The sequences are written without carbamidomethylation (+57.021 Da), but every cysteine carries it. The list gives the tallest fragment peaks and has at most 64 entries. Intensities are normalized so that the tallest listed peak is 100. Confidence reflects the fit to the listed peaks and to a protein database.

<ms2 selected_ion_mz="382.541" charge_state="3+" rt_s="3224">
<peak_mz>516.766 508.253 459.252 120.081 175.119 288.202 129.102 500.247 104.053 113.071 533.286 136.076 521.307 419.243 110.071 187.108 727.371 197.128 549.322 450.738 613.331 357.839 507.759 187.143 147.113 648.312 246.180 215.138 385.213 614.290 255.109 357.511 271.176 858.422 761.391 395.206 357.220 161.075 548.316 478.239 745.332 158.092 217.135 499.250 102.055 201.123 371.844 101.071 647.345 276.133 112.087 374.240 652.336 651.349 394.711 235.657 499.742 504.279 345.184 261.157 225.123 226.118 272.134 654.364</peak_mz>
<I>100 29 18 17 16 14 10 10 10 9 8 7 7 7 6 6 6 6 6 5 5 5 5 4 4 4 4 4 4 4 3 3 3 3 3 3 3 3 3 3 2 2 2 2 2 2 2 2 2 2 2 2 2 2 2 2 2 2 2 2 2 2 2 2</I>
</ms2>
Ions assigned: 175.12 [y1] | 288.20 [y2] | 419.24 [y3] | 533.29 [y4] | 648.31 [y5] | 761.39 [y6] | 459.25 [y7 2+] | 516.77 [y8 2+] | 613.33 [b5] | 727.37 [b6] | 158.09 [y1-NH3] | 271.18 [y2-NH3] | 450.74 [y7-NH3 2+] | 507.76 [y8-H2O 2+] | 508.25 [y8-NH3 2+] | 201.12 [a2] | 357.22 [a3] | 272.13 [int DR] | 500.25 [int DRLD] | 104.05 [immonium M] | 112.09 [immonium R-NH3]
Candidate sequences:
1. IDRLDNMLR - 99%
Modified residues: none | Monoisotopic mass: 1144.6023 Da | Explained intensity: 61% | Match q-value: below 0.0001 | Observed mass: 1144.601 Da | Residues the ladder does not order: none

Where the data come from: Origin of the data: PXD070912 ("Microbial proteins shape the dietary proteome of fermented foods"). Sample details: material: tempeh; extract: SDS lysate, S-Trap tryptic peptides. Cleaved with trypsin. Mass spectrometer Orbitrap Exploris 480, fragmentation HCD.